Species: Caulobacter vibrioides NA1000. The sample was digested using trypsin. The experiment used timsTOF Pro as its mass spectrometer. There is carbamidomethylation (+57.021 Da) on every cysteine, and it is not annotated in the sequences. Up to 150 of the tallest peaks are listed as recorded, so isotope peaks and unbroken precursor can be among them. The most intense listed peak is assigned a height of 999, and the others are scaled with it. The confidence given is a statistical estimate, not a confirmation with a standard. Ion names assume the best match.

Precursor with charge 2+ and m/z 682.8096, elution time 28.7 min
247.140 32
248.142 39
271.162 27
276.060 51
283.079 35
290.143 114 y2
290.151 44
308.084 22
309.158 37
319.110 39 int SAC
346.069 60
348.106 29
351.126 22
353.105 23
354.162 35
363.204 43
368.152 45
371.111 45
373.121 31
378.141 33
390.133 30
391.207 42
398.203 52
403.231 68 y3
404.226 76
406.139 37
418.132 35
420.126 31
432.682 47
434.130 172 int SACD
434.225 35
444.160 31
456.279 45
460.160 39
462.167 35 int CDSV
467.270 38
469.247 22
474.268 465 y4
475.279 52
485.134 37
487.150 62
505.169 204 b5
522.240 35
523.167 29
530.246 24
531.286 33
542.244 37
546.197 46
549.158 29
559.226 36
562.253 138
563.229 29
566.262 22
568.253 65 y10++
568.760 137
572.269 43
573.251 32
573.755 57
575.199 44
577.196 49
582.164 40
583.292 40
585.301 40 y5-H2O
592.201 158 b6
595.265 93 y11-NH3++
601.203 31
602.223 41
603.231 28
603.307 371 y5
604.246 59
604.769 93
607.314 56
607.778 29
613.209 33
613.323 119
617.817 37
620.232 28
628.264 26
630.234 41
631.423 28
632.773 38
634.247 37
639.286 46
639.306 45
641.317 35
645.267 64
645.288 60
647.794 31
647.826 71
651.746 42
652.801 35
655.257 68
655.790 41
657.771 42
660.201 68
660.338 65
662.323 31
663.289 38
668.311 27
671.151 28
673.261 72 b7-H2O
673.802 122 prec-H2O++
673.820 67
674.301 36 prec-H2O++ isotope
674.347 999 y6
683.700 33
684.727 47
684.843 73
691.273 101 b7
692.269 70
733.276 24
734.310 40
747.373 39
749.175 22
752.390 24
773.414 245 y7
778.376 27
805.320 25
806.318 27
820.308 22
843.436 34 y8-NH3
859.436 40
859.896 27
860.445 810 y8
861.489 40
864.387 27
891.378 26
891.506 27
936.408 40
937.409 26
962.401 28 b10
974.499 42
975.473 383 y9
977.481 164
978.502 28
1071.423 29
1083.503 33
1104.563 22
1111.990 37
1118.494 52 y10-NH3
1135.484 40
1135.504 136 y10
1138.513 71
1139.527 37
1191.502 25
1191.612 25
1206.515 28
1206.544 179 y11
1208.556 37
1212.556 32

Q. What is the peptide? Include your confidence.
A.
#1 ASACDSVAEALDR | 0.99